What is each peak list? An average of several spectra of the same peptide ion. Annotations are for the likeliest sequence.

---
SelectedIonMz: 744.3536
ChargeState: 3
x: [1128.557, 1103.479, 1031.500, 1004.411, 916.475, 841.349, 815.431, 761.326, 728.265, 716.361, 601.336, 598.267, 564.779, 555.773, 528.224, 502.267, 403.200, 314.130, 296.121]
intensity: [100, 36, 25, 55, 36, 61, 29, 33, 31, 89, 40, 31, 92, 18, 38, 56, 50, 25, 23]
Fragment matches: y(11) at 1128.557, y(11)²⁺ at 564.779, y(7) at 716.361, b(7) at 841.349, y(5) at 502.267, b(8) at 1004.411, y(4) at 403.200, y(6) at 601.336, int PDTVD at 528.224, b(9) at 1103.479, y(9) at 916.475, int PEEELY at 761.326, int PEEEL at 598.267, b(6) at 728.265, y(8) at 815.431, int PDT at 314.130, y(10) at 1031.500, int PDT-H2O at 296.121, y(11)-H2O²⁺ at 555.773
Peptide: NEPEEELYVPDTVDVVGGNR (confident, 99%)
Mods: none; Chemical formula: C95H147N25O37; Explained intensity: 100%; Order taken from the database: N1-E6, G17-R20

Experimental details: Sample: Zea mays. Ions fragmented via CID.